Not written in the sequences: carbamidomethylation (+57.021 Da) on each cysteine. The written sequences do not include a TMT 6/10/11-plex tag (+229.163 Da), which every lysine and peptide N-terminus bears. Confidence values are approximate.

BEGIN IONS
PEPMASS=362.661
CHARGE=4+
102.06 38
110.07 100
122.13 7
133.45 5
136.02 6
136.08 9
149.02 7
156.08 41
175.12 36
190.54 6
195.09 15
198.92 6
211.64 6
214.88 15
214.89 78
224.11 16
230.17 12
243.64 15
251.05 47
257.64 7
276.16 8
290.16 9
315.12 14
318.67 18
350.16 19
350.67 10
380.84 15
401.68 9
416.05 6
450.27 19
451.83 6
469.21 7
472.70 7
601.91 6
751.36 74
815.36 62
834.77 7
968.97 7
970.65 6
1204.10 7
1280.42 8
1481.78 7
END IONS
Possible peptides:
#1 M(ox)HEGDEGPGHH (confidence 0.95)
Theoretical neutral mass: 1446.6149 Da; Backbone bonds with an ion: 7 of 10; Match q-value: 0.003; Source protein: Protein S100-A9 (S100A9, P06702); Organism: Homo sapiens; Neutral mass: 1446.615 Da; Order not fixed by the main ion series: M1-H2, E3-G4, G9-H10
Assignments: 110.07 -> H immonium, 751.36 -> b5-CH4SO, 815.36 -> b5, 156.08 -> y1, 102.06 -> E immonium, 350.16 -> y3, 450.27 -> b2-CH4SO, 224.11 -> y4²⁺, 230.17 -> intact tag, 350.67 -> b4²⁺, 257.64 -> b2²⁺, 472.70 -> b6²⁺

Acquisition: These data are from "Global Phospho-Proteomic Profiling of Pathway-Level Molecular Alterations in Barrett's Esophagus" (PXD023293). The sample was prepared from Homo sapiens. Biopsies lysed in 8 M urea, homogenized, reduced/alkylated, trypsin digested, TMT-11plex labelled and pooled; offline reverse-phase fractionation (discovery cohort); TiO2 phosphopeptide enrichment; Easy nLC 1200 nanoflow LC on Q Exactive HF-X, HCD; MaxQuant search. Experimental condition: material: esophageal biopsy; multiplexed: Barrett's esophagus, paired adjacent normal and non-Barrett's control biopsies. The proteins underwent trypsin digestion. Mass spectrometer used: Q Exactive HF-X. Processing: isotope clusters collapsed and converted to charge 1; other peaks left as measured.